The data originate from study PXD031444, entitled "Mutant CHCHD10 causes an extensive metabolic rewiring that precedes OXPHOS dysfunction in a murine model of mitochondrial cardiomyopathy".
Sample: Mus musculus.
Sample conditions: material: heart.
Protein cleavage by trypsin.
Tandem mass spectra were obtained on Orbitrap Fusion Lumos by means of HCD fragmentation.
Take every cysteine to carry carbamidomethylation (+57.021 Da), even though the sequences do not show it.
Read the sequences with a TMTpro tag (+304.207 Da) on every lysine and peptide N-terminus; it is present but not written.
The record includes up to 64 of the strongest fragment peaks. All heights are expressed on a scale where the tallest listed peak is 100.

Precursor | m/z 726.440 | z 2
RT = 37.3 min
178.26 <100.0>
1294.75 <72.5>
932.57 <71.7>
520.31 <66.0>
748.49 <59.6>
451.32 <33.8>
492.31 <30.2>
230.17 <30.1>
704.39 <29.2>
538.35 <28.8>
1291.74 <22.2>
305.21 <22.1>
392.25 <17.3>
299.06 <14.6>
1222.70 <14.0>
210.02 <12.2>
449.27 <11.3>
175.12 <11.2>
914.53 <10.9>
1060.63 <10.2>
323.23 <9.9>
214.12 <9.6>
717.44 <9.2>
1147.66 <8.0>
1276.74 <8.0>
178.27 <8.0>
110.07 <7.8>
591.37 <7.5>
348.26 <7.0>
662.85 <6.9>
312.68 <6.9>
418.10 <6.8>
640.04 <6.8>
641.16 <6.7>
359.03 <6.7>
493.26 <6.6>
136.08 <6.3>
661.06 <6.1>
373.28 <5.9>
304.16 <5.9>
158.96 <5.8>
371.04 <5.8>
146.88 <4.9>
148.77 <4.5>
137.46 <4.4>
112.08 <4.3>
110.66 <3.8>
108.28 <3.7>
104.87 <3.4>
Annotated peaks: 451.32 [y1 +K], 538.35 [y2 +S], 748.49 [y4 +PL], 932.57 [y6 +PS], 1060.63 [y8 +GA], 392.25 [b1 +S], 449.27 [b2 +G], 520.31 [b3 +A], 704.39 [b5 +PS], 914.53 [b7 +PL], 492.31 [a3], 717.44 [precursor-H2O++], 305.21 [cleaved tag]
Match: SGAPSPLSK
Estimated probability: 99%
Mods: only the fixed ones
Explained intensity: 47%
Bonds covered: 6 of 8
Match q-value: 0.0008
Protein: Clathrin coat assembly protein AP180 (Snap91, Q61548)
Species: Mus musculus